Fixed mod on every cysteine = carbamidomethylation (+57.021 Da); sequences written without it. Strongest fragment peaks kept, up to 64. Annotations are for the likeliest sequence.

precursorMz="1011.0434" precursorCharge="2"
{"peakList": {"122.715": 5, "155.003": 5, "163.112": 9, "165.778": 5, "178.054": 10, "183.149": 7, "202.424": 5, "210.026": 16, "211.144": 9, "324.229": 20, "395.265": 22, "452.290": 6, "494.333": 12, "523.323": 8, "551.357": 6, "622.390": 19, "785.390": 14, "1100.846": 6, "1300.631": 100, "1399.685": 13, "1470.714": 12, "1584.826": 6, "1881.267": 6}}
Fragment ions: 1300.631: y12; 395.265: PLLA internal; 324.229: PLL internal; 622.390: b7; 785.390: y7; 1399.685: y13; 494.333: PLLAV internal; 1470.714: y14; 211.144: PL internal; 183.149: PL-28 internal; 551.357: b6
First choice: AGVPLLAVPVFGDQPANAER
Confidence: about even, 60%
Alternative assignments: none found
Neutral mass: 2020.072 Da

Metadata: Proteolysis was carried out with trypsin. Setup: Q Exactive, HCD.